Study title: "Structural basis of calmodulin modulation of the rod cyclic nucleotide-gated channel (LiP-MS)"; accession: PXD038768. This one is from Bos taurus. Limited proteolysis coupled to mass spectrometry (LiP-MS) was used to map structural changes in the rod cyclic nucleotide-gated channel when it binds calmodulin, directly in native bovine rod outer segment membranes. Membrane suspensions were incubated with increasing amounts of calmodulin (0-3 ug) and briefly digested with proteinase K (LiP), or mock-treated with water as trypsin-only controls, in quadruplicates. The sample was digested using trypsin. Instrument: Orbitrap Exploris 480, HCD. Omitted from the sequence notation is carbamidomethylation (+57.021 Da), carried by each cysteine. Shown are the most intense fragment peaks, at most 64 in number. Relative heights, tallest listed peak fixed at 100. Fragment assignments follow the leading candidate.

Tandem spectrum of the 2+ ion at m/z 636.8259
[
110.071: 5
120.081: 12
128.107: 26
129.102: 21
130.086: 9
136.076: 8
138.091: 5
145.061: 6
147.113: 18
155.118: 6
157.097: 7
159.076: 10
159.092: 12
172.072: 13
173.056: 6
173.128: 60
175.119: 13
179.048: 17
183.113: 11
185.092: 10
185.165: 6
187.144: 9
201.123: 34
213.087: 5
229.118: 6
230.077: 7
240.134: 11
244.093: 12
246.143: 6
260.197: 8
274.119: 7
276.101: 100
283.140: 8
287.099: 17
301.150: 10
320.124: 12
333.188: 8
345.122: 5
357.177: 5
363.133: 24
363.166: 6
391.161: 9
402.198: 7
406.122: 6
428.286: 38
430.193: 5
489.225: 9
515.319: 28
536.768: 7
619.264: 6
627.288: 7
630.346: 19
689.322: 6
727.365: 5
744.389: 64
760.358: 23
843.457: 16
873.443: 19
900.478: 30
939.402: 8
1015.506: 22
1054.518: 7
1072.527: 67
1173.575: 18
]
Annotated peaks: 147.113 y1 +K; 260.197 y2 +L; 428.286 y4 +PA; 515.319 y5 +S; 630.346 y6 +D; 744.389 y7 +N; 843.457 y8 +V; 900.478 y9 +G; 1015.506 y10 +D; 1072.527 y11 +G; 536.768 y11++; 1173.575 y12 +T; 201.123 b2 +VT; 430.193 b5 +GDG; 129.102 y1-H2O; 130.086 y1-NH3; 727.365 y7-NH3; 1054.518 y11-H2O; 183.113 b2-H2O; 240.134 b3-H2O; 173.128 a2; 402.198 a5; 145.061 GD-CO internal; 157.097 GV internal; 159.076 TG internal; 173.056 GD internal; 185.092 SP internal; 230.077 ND internal
Peptide matches:
* VTGDGVNDSPALK - confident
Mods: none; Molecular formula: C53H89N15O21; Calculated mass: 1271.6357 Da; Explained intensity: 55%; Bond coverage: 11 of 12; Order not fixed by the main ion series: P10-A11